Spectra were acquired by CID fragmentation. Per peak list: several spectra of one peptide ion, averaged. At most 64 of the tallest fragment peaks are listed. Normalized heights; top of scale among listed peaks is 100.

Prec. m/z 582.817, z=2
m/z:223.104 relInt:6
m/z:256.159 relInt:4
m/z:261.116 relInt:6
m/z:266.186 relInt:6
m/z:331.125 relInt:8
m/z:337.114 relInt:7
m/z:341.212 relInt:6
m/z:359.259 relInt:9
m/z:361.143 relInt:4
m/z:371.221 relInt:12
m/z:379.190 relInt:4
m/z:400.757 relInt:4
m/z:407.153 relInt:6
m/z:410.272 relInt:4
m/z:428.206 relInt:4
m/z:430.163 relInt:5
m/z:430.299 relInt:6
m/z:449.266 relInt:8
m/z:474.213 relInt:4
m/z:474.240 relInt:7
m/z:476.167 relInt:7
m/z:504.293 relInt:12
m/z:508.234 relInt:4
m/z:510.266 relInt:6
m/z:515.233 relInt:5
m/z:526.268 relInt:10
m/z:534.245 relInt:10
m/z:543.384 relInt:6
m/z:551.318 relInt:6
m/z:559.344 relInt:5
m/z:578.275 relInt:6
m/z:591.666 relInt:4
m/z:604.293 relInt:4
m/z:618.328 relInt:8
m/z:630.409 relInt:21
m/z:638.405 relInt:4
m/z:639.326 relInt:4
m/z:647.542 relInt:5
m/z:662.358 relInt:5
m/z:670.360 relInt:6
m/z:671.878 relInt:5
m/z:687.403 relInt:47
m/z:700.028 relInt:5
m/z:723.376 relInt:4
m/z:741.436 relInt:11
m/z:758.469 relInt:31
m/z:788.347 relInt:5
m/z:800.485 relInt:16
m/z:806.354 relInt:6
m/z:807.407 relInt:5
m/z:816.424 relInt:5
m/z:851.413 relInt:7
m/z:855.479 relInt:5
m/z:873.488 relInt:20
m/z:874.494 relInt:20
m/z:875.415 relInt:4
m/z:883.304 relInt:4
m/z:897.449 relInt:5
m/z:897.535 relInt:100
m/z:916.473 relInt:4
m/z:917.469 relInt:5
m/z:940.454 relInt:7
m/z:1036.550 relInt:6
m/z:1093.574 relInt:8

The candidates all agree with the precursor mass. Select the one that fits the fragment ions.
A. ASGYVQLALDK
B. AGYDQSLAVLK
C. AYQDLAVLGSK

Answer: B
Ion matches (b and y): 3 for A, 10 for B and 2 for C.

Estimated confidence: 99%
Fragment annotation: 758.469: y7 | 630.409: y6 | 874.494: y8 13C | 873.488: y8 | 371.221: y7-17(2+) | 741.436: y7-17 | 359.259: y3 | 331.125: int DQS | 1093.574: y10 | 543.384: y5 | 430.299: y4 | 806.354: b8 | 1036.550: y9 | 407.153: b4 | 510.266: y9-17(2+) | 855.479: y8-18 | 788.347: b8-18